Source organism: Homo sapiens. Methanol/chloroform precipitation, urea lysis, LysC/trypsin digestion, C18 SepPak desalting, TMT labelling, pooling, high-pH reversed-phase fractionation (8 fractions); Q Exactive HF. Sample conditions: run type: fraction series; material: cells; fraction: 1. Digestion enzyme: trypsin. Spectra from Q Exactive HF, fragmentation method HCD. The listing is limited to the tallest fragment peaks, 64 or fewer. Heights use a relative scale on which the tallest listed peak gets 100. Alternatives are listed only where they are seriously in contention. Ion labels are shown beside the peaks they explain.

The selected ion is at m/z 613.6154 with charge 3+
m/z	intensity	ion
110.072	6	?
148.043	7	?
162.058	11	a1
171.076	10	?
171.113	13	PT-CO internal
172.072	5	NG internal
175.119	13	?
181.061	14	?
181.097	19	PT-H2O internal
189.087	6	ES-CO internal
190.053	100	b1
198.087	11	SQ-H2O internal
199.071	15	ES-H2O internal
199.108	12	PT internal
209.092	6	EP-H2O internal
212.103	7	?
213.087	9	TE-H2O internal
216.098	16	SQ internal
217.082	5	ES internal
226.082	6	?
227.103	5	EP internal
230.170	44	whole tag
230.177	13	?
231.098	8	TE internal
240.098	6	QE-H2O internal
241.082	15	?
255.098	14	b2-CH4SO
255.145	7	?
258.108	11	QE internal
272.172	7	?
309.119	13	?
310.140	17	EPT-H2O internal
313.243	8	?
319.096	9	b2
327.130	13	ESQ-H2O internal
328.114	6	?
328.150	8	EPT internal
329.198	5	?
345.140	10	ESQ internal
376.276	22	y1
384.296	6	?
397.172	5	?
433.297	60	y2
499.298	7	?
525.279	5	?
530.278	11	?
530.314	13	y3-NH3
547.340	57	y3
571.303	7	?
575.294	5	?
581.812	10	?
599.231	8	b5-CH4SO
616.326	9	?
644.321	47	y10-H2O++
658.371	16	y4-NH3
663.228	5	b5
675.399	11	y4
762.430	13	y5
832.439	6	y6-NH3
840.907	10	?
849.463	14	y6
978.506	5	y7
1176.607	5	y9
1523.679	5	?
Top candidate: [Acetyl]-M[Oxidation]ESQEPTESSQNGK[TMT6plex] [0.99]
Mods: acetylation on the N-terminus, oxidation on M1 and a TMT 6/10/11-plex tag on K14
Chemical formula: C70[13C]4H120N19[15N]O32S
Calculated mass: 1837.8203 Da
Mass error: +2.2 ppm
Backbone bonds with an ion: 10 of 13
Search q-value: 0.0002
Observed mass: 1837.824 Da